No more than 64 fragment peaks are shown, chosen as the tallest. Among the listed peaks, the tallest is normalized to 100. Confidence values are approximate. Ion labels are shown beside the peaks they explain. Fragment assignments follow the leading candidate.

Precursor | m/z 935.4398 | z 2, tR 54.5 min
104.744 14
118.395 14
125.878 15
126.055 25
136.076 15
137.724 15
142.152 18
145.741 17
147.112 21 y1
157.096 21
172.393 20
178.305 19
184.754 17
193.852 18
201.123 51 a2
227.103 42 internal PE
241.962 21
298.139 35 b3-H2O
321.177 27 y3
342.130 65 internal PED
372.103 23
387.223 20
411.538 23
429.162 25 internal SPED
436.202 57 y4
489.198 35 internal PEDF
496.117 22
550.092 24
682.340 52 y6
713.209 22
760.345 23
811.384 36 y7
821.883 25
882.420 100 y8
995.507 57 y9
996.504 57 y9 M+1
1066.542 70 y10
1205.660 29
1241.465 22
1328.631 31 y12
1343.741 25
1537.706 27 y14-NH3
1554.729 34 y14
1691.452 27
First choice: EVSPEDFALAEFVDSSK
Assignment confidence: firm
Other possibilities: -
PTMs: none; Bond coverage: 10 of 16; Protein: Na(+)-translocating NADH-quinone reductase subunit A (nqrA, A0A2M8TJM8); Observed mass: 1868.865 Da; Cleavage: one end was not made by the enzyme; Order not shown by the fragments: E1-S3, P4-E5, D6-F7, F12-V13

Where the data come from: This one is from Prevotella intermedia ATCC 25611 = DSM 20706. Proteins were digested with trypsin. For these measurements the instrument was Orbitrap Fusion Lumos.